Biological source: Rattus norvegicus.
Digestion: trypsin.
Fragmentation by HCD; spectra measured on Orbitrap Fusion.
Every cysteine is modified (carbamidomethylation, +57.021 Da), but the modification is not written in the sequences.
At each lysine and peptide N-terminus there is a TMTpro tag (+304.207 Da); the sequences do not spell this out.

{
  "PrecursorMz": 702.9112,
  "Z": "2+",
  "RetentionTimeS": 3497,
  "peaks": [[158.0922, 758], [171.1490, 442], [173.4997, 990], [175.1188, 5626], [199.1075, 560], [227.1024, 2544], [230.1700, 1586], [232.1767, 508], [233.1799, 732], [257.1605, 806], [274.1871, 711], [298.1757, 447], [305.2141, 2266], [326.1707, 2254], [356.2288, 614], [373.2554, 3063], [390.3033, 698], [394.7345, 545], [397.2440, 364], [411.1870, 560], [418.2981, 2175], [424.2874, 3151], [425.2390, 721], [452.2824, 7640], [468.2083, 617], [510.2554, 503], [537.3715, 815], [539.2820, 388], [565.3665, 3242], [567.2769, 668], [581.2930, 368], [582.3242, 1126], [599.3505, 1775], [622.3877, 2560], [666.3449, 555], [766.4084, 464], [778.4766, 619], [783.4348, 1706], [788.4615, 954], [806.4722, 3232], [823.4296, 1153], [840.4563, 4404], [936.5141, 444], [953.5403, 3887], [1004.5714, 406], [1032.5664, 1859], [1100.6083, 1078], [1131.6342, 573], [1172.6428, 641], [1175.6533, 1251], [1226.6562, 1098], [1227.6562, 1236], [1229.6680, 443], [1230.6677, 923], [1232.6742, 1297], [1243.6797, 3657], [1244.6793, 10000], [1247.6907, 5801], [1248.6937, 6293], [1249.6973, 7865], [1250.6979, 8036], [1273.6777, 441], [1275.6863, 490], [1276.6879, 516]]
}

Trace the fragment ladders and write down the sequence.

A neutral mass of 1403.808 Da follows from the precursor at m/z 702.9112 with charge 2+.

y ladder (C-terminus first), start = water + proton (19.018):
y1 175.1188: +156.1010 = R
y2 274.1871: +99.0683 = V
y3 373.2554: +99.0683 = V
y5 599.3505: +226.0951 = a gap, perhaps E + P
y7 783.4348: +184.0843 = a gap, perhaps P + S
y8 840.4563: +57.0215 = G
y9 953.5403: +113.0840 = L/I
How far from the last y ion to MH+? 451.27 = F with the terminal +304.21

b-ion ladder, read starting at the N-terminus, from a single proton (1.007):
b1 452.2824: +451.2751 = F with the terminal +304.21
b2 565.3665: +113.0841 = L/I
b3 622.3877: +57.0212 = G
b5 806.4722: +184.0845 = a gap, perhaps P + S
b7 1032.5664: +226.0942 = a gap, perhaps E + P
b8 1131.6342: +99.0678 = V
Last b -> MH+ - H2O (whole peptide): 255.17 = a gap, perhaps R + V

Result: FLG<gap 184.0845><gap 226.0942>VVR, incomplete where a mass is shown. L = Leu or Ile.

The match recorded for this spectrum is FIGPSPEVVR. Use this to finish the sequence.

PS accounts for the 184.0845 gap (calc. 184.085).
PE accounts for the 226.0942 gap (calc. 226.095).
Whole peptide: calculated 1403.810 Da, measured 1403.808.

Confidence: 99%
Interpreted peaks:
y1-NH3	158.0922
y1	175.1188
PE-CO internal	199.1075
PE internal	227.1024
y2-NH3	257.1605
y2	274.1871
intact tag	305.2141
PEV internal	326.1707
y3-NH3	356.2288
y3	373.2554
PSPE internal	411.1870
a1	424.2874
PEVV internal	425.2390
b1	452.2824
PSPEV internal	510.2554
a2	537.3715
b2	565.3665
y5-NH3	582.3242
y5	599.3505
b3	622.3877
y7-NH3	766.4084
a5	778.4766
y7	783.4348
b5-H2O	788.4615
b5	806.4722
y8-NH3	823.4296
y8	840.4563
y9-NH3	936.5141
y9	953.5403
a7	1004.5714
b7	1032.5664
b8	1131.6342